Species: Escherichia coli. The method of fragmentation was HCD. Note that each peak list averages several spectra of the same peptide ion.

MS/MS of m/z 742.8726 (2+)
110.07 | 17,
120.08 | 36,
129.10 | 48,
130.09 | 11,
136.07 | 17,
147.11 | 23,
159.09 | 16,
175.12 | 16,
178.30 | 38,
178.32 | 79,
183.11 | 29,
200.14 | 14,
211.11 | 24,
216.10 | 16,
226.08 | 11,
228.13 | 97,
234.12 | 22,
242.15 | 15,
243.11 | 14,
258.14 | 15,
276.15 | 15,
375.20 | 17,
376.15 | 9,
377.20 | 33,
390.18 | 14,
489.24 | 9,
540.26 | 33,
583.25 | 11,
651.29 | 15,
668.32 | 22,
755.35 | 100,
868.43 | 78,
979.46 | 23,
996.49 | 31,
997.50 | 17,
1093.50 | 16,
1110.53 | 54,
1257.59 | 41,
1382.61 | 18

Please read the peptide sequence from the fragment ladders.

Neutral precursor mass: 1483.731 Da, from m/z 742.8726 at charge 2+.

Reading from the C-terminal end, the y series starts at water plus a proton (19.018):
y1 147.11: +128.09 = K
y2 276.15: +129.04 = E
y3 377.20: +101.05 = T
y4 540.26: +163.06 = Y
y5 668.32: +128.06 = Q
y6 755.35: +87.03 = S
y7 868.43: +113.08 = L/I
y8 996.49: +128.06 = Q
y9 1110.53: +114.04 = N
y10 1257.59: +147.06 = F
From the final y ion to the whole peptide (MH+): 227.15 = a gap that could be A + R, or K + V

b series from the N-terminal end, starting value H+ (1.007):
b2 228.13: +227.12 = a gap that could be A + R, or L/I + N, or Q + V
b3 375.20: +147.07 = F
b4 489.24: +114.04 = N

Sequence with mass gaps: {227.12}FNQLSQYTEK. Mass does not tell L from I, so L stands for either.

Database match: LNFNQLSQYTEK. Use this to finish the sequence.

The gap of 227.12 is LN, calculated 227.127.
Whole peptide: calculated 1483.731 Da, measured 1483.731.

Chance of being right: 99%
Explained peaks: 120.08 = immonium F, 129.10 = y1-H2O, 130.09 = y1-NH3, 136.07 = immonium Y, 147.11 = y1, 200.14 = a2, 211.11 = b2-NH3, 216.10 = internal SQ, 228.13 = b2, 242.15 = internal QL, 243.11 = internal NQ, 258.14 = y2-H2O, 276.15 = y2, 375.20 = b3, 376.15 = internal NFN, 377.20 = y3, 390.18 = internal FNQ, 489.24 = b4, 540.26 = y4, 651.29 = y5-NH3, 668.32 = y5, 755.35 = y6, 868.43 = y7, 979.46 = y8-NH3, 996.49 = y8, 997.50 = y8 M+1, 1093.50 = y9-NH3, 1110.53 = y9, 1257.59 = y10